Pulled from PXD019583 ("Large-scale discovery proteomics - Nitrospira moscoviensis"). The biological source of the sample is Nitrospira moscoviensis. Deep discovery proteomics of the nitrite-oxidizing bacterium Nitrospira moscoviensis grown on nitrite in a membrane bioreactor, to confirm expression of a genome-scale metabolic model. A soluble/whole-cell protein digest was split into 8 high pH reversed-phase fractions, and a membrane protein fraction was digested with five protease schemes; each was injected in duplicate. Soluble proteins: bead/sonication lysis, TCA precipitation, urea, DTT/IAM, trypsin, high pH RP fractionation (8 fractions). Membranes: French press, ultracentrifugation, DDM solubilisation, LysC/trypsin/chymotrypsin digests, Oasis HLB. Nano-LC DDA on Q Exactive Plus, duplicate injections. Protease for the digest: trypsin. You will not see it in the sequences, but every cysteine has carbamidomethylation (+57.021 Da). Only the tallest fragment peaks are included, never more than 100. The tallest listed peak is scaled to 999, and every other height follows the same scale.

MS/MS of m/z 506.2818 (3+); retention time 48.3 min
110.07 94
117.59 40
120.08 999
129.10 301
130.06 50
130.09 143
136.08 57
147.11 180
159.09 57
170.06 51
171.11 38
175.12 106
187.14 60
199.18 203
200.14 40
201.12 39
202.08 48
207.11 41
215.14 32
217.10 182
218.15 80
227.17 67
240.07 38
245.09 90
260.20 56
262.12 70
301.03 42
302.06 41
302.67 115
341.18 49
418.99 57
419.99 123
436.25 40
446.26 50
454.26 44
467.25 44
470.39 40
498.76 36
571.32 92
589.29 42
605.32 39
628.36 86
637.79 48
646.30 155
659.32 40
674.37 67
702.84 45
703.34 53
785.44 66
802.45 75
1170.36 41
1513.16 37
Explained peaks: 147.11 (y1 +K); 218.15 (y2 +A); 446.26 (y4 +DL); 674.37 (y6 +LD); 628.36 (y11^2+); 262.12 (b2 +FN); 129.10 (y1-H2O); 130.09 (y1-NH3); 200.14 (y2-H2O); 201.12 (y2-NH3); 785.44 (y7-NH3); 245.09 (b2-NH3); 341.18 (PDK internal); 454.26 (PDKI internal); 120.08 (immonium F)
Peptide call: FNPDKIKLDDLAK
Certainty: confident, 99%
Modified residues: none
Chemical formula: C69H113N17O21
Monoisotopic mass: 1515.8297 Da
Share of listed intensity explained: 49%
Bonds covered: 5 of 12
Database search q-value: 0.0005
Measured neutral mass: 1515.824 Da